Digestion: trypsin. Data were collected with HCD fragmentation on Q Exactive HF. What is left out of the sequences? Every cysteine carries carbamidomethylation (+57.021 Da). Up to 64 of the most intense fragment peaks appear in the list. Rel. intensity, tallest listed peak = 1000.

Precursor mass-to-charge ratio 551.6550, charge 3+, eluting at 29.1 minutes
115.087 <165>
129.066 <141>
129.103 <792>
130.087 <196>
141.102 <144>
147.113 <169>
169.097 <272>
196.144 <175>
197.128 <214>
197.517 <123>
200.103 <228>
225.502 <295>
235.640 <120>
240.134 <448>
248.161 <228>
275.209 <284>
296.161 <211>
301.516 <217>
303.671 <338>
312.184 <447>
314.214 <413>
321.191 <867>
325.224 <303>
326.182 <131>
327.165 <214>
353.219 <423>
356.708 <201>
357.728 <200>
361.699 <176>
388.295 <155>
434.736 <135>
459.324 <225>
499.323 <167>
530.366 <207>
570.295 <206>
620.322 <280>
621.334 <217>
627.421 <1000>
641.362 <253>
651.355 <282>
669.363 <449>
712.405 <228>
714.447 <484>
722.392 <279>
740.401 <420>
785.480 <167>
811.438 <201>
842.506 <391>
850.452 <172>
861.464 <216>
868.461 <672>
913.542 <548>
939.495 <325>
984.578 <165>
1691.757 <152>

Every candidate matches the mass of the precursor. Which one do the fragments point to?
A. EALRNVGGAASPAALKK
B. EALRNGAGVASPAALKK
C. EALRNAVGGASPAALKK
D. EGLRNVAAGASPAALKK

Which one? D, EGLRNVAAGASPAALKK. b and y ions matched to peaks: 16 for A, 14 for B, 16 for C and 20 for D.

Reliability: 0.99
Fragment ions:
y1: 147.11
y2: 275.21
y3: 388.30
y4: 459.32
y5: 530.37
y6: 627.42
y6 2+: 314.21
y7: 714.45
y7 2+: 357.73
y8: 785.48
y9: 842.51
y10: 913.54
y11: 984.58
b5: 570.30
b6: 669.36
b7: 740.40
b8: 811.44
b9: 868.46
b9 2+: 434.74
b10: 939.50
y1-H2O: 129.10
y1-NH3: 130.09
b6-H2O: 651.36
b6-H2O 2+: 326.18
b7-H2O: 722.39
b7-H2O 2+: 361.70
b9-H2O: 850.45
a7: 712.41
int AG: 129.07
int PA-CO: 141.10
int PA: 169.10
int AAG: 200.10
int PAA: 240.13
int ASPA: 327.17
int PAAL: 353.22